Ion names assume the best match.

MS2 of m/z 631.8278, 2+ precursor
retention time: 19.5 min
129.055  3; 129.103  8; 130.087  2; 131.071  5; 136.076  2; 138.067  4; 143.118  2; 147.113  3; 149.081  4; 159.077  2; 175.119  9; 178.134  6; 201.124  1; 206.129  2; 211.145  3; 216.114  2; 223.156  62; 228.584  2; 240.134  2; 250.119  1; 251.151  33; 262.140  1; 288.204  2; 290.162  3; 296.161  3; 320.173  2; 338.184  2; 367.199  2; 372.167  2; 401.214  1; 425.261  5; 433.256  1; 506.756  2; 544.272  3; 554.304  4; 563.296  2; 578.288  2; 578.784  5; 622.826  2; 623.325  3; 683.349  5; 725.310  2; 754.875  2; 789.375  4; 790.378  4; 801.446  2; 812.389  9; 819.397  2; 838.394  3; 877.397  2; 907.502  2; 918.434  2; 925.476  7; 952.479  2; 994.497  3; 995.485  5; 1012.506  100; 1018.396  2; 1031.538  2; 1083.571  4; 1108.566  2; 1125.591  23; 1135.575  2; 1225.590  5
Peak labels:
175.119: y1
288.204: y2
425.261: y3
554.304: y4
683.349: y5
812.389: y6
925.476: y7
1012.506: y8
506.756: y8++
1125.591: y9
563.296: y9++
251.151: b2
338.184: b3
838.394: b7
994.497: y8-H2O
995.485: y8-NH3
1108.566: y9-NH3
320.173: b3-H2O
433.256: b4-H2O
223.156: a2
622.826: precursor-H2O++
201.124: int. IS
623.325: precursor-H2O++ isotope
Assignment: HISIEEEHLR [99%]
PTMs: none
Monoisotopic mass: 1261.6415 Da
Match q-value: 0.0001
Observed mass: 1261.641 Da
Order taken from the database: none

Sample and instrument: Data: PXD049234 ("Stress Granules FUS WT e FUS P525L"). The sample originates from Homo sapiens. Experimental condition: material: stress granule immunoprecipitate; genotype: FUS wild type; treatment: anti-GFP pull-down (GFP-G3BP1); stress: sodium arsenite 0.5 mM. Enzymatic digestion was performed using trypsin. The spectra come from Orbitrap Exploris 480, and fragmentation was by HCD.